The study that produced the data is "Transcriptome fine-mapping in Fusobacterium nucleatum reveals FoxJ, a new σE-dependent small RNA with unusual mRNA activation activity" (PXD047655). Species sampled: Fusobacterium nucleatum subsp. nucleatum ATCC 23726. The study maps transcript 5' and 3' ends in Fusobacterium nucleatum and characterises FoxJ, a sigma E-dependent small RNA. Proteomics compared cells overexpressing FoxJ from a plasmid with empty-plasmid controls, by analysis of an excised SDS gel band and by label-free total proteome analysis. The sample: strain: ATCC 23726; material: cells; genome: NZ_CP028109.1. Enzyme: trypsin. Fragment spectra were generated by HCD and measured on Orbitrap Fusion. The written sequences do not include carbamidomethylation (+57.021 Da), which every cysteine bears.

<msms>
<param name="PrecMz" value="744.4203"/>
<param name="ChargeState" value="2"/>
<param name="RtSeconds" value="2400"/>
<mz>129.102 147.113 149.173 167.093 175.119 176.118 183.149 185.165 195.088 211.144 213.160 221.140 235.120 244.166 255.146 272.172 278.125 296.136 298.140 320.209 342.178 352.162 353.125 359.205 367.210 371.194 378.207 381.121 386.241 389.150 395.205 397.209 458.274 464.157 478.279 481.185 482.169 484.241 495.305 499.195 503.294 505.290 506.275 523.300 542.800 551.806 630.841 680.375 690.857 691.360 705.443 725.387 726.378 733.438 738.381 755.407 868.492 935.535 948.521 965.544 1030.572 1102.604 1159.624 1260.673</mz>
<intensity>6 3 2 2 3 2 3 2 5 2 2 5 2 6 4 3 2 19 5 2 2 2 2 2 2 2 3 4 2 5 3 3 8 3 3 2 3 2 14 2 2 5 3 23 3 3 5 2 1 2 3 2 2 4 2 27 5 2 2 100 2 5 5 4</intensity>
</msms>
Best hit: KVTGHPIPAEVSPR (0.99)
Mass error: +0.3 ppm; Share of listed intensity explained: 80%; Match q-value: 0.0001; Organism: Fusobacterium nucleatum
Explained peaks: int(GH-CO) 167.093 | y1 175.119 | int(GH) 195.088 | b2-NH3 211.144 | int(HP) 235.120 | y2-NH3 255.146 | y2 272.172 | int(TGH-H2O) 278.125 | int(TGH) 296.136 | int(PAE) 298.140 | y3-NH3 342.178 | y3 359.205 | y7++ 378.207 | b4 386.241 | int(VTGH) 395.205 | int(PAEV) 397.209 | y4 458.274 | int(PAEVS) 484.241 | a5 495.305 | b5-H2O 505.290 | b5-NH3 506.275 | b5 523.300 | y10-H2O++ 542.800 | y10++ 551.806 | y12++ 630.841 | y13++ 680.375 | a7 705.443 | b7 733.438 | y7-NH3 738.381 | y7 755.407 | y8 868.492 | y9-NH3 948.521 | y9 965.544 | b10 1030.572 | y10 1102.604 | y11 1159.624 | y12 1260.673